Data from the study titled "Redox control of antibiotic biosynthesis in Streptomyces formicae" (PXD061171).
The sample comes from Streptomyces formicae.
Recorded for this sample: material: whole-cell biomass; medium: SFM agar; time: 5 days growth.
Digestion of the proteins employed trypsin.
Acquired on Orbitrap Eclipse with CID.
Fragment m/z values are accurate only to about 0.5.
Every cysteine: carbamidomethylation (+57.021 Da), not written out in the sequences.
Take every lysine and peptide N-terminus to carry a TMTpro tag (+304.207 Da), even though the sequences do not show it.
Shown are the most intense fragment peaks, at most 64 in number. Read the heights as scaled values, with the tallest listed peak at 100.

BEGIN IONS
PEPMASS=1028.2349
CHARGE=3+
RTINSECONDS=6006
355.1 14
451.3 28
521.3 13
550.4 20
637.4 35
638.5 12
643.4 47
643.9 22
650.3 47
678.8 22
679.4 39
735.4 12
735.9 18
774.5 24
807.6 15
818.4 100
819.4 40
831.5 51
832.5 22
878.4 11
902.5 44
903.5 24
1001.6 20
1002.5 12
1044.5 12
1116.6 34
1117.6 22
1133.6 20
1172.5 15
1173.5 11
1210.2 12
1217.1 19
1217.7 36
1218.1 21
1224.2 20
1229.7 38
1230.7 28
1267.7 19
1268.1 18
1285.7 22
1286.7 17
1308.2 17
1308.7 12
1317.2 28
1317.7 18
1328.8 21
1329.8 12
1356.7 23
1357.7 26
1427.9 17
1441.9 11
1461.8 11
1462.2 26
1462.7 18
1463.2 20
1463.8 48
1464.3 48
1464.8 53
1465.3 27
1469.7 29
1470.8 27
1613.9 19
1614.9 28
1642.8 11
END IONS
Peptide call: SEEPAPEQLAIGDLVIDVAGHSVK - very high
Matched intensity: 61% | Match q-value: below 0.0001 | Protein match: DNA-binding response regulator MtrA (KY5_3177c, A0A291Q9N9) | Position in protein: 120-143 | Taxon: Streptomyces formicae | Precursor neutral mass: 3081.683 Da | Residues the ladder does not order: S1-E2, P4-A5, P6-E7, G12-D13
Labelled peaks: 451.3 y1+, 521.3 b2+, 550.4 y2+, 637.4 y3+, 638.5 y3+ isotope, 643.4 b9++, 650.3 b3+, 735.4 b11++, 774.5 y4+, 807.6 y13++, 818.4 b5+, 819.4 b5+ isotope, 831.5 y5+, 832.5 y5+ isotope, 902.5 y6+, 903.5 y6+ isotope, 1001.6 y7+, 1002.5 y7+ isotope, 1044.5 b7+, 1116.6 y8+, 1117.6 y8+ isotope, 1133.6 y19++, 1172.5 b8+, 1173.5 b8+ isotope, 1217.7 y21++, 1229.7 y9+, 1230.7 y9+ isotope, 1285.7 b9+, 1286.7 b9+ isotope, 1308.2 b23-NH3++ or b23-H2O++, 1328.8 y10+, 1329.8 y10+ isotope, 1356.7 b10+, 1441.9 y11+, 1469.7 b11+, 1470.8 b11+ isotope, 1613.9 y13+